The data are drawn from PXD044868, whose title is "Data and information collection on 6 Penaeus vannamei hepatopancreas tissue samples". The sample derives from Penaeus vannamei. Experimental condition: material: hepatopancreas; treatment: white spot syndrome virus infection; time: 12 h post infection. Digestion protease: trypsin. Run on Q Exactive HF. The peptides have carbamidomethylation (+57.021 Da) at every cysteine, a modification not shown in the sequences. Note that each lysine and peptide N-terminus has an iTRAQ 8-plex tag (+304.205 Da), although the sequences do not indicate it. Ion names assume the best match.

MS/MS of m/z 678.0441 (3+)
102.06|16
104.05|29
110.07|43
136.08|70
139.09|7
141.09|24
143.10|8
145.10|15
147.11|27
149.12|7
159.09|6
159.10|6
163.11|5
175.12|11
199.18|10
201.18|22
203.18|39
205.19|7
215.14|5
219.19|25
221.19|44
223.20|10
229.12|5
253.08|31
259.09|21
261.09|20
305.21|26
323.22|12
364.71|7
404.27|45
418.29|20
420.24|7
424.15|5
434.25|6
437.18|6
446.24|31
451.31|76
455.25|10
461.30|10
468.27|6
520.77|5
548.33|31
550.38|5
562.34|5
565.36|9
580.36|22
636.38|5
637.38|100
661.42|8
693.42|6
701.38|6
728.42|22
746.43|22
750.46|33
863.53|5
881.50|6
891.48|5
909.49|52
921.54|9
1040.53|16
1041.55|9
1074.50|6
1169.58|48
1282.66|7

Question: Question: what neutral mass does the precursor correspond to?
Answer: Take the m/z, subtract 1.00728, multiply what remains by 3, and you get 2031.110 Da.

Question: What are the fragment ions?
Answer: y1 +K at 451.31 | y2 +E at 580.36 | y3 +G at 637.38 | y4 +L at 750.46 | y5 +I at 863.53 | b1 +V at 404.27 | b2 +G at 461.30 | b3 +S at 548.33 | b5 +PT at 746.43 | b6 +Y at 909.49 | b7 +M at 1040.53 | b8 +E at 1169.58 | b9 +I at 1282.66 | y2-H2O at 562.34 | b5-H2O at 728.42 | b6-H2O at 891.48 | a6 at 881.50 | internal-ME at 261.09 | internal-YME at 424.15 | Imm-E at 102.06 | Imm-M at 104.05 | Imm-Y at 136.08 | whole tag at 305.21

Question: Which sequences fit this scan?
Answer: VGSPTYMEILGEK
Assignment confidence: 99%
Runners-up: none

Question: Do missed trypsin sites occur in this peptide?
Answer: No missed sites.

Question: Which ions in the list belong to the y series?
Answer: y1, y2, y3, y4 and y5.